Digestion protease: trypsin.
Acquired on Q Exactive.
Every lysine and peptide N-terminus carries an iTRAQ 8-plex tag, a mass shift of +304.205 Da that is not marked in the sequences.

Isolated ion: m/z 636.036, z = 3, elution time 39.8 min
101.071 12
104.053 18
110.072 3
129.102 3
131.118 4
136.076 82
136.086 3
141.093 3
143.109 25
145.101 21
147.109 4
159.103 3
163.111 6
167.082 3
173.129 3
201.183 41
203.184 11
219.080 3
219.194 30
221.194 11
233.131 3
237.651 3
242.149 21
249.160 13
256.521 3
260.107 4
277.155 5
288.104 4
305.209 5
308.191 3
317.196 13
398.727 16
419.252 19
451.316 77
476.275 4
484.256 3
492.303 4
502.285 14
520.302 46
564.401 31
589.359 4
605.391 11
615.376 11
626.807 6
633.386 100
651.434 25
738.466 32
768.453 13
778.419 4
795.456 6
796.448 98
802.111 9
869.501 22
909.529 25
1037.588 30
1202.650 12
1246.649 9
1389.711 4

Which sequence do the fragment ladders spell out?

With a charge of 3+, the precursor at m/z 636.036 amounts to 1905.086 Da as a neutral molecule.

y ladder as read from the C-terminus, with water plus a proton (19.018) as the base:
y1 451.316: +432.298 = K(+304.21)
y2 564.401: +113.085 = L/I
y3 651.434: +87.033 = S
y4 738.466: +87.032 = S
y5 869.501: +131.035 = M
Remainder from the last y ion to MH+: 1036.59 = an unassigned stretch

The b series goes from the N-terminus, and its starting value is a proton (1.007):
b1 419.252: +418.245 = N with the terminal +304.21
b2 520.302: +101.050 = T
b3 633.386: +113.084 = L/I
b4 796.448: +163.062 = Y
b5 909.529: +113.081 = L/I
b6 1037.588: +128.059 = Q

The peptide matched here is NTLYLQMSSLK; its mass is calculated as 1905.085 Da. These steps cannot tell L from I.

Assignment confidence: 99%
What each peak is: 101.071 is imm Q, 104.053 is imm M, 136.076 is imm Y, 219.080 is int MS, 242.149 is int LQ, 249.160 is int LY-CO, 260.107 is int QM, 277.155 is int LY, 305.209 is tag ion, 419.252 is b1, 451.316 is y1, 492.303 is a2, 502.285 is b2-H2O, 520.302 is b2, 564.401 is y2, 605.391 is a3, 615.376 is b3-H2O, 633.386 is b3, 651.434 is y3, 738.466 is y4, 768.453 is a4, 796.448 is b4, 869.501 is y5, 909.529 is b5, 1037.588 is b6